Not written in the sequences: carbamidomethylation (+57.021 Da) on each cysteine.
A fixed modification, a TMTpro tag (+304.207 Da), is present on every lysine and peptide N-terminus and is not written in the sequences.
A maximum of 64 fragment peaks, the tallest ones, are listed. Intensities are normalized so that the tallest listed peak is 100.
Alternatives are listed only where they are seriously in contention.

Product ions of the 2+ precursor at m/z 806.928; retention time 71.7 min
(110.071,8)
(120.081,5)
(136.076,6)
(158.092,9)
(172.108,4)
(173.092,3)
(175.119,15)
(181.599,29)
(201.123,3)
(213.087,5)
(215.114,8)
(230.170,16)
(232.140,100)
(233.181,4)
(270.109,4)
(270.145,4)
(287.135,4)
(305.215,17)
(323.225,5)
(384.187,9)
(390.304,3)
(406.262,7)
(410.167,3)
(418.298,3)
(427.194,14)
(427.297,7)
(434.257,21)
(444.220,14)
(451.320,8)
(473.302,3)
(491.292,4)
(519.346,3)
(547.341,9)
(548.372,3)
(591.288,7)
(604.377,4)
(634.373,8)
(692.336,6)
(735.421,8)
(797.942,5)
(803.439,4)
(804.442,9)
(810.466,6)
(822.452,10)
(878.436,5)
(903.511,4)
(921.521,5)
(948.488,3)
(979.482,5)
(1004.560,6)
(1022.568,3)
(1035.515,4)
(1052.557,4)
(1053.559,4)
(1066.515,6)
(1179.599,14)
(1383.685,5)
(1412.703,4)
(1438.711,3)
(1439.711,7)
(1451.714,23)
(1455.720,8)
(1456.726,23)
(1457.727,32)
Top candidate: ELSTSVTFPDGR (very high)
Calculated mass: 1611.8429 Da
Observed mass: 1611.841 Da
Matched peaks:
* 120.081 = Imm-F
* 158.092 = y1-NH3
* 175.119 = y1
* 201.123 = internal LS
* 213.087 = internal PD
* 215.114 = y2-NH3
* 232.140 = y2
* 270.109 = internal PDG
* 305.215 = cleaved tag
* 406.262 = a1
* 427.194 = y4-NH3
* 434.257 = b1
* 444.220 = y4
* 519.346 = a2
* 547.341 = b2
* 591.288 = y5
* 634.373 = b3
* 692.336 = y6
* 735.421 = b4
* 804.442 = b5-H2O
* 822.452 = b5
* 878.436 = y8
* 903.511 = b6-H2O
* 921.521 = b6
* 979.482 = y9
* 1004.560 = b7-H2O
* 1022.568 = b7
* 1066.515 = y10
* 1179.599 = y11

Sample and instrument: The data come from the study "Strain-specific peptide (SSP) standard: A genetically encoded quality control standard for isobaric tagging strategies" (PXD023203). This sample is of Mus musculus origin. Sample conditions: material: liver; mixed channels: liver from 8 mouse strains (129S1/SvImJ, A/J, C57BL/6J, CAST/EiJ, NOD/ShiLtJ, NZO/HlLtJ, PWK/PhJ, WSB/EiJ). Cleavage enzyme: trypsin. Measured on Orbitrap Eclipse (HCD).